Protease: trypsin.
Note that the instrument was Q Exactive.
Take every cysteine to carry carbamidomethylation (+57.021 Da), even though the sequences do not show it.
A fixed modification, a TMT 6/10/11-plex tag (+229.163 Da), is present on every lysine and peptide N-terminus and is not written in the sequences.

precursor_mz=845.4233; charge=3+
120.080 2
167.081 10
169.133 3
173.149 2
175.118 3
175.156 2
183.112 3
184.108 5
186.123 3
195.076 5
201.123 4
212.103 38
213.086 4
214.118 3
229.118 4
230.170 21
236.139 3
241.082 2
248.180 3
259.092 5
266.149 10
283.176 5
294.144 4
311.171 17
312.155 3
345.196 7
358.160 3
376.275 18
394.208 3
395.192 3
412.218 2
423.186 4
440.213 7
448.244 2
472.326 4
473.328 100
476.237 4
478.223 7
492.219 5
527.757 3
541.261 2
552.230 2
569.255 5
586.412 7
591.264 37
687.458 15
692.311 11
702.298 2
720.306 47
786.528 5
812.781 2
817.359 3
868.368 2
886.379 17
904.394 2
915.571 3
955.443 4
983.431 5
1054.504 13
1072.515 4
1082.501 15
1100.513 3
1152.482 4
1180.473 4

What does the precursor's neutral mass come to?
Neutral mass: 2533.248 Da; formula: (m/z − 1.00728) × 3.

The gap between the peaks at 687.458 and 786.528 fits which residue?
The separation is 99.070, consistent with valine (V) at residue mass 99.068.

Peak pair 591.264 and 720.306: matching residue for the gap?
Between the peaks lies a gap of 129.042, matching glutamate (E), for which the residue mass is 129.043.

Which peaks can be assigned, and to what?
183.11 (int VT-H2O) | 184.11 (int PN-CO) | 186.12 (int NV-CO) | 201.12 (int VT) | 212.10 (int PN) | 214.12 (int NV) | 229.12 (int VE) | 230.17 (tag ion) | 241.08 (int EE-H2O) | 259.09 (int EE) | 311.17 (int VPN) | 345.20 (b1+) | 358.16 (int VEE) | 376.28 (y1+) | 440.21 (int PNVE) | 448.24 (a2+) | 473.33 (y2+) | 476.24 (b2+) | 569.26 (int PNVEE) | 586.41 (y3+) | 591.26 (b3+) | 687.46 (y4+) | 692.31 (a4+) | 702.30 (b4-H2O+) | 720.31 (b4+) | 786.53 (y5+) | 817.36 (b5+) | 886.38 (b6-H3PO4+) | 915.57 (y6+) | 983.43 (b7-H3PO4+) | 1082.50 (b8-H3PO4+) | 1152.48 (a8+) | 1180.47 (b8+)

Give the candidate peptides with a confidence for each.
DMDEPS(+79.97)PVPNVEEVTLPK
ID confidence: very high

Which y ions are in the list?
y1, y2, y3, y4, y5 and y6.

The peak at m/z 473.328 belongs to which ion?
The signal at m/z 473.328 is annotated y2+: the last 2 residues (PK), charge 1+.

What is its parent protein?
SWI/SNF complex subunit SMARCC2 (SMARCC2, Q8TAQ2), residues 342 to 359.

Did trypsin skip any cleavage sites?
Missed sites: 0.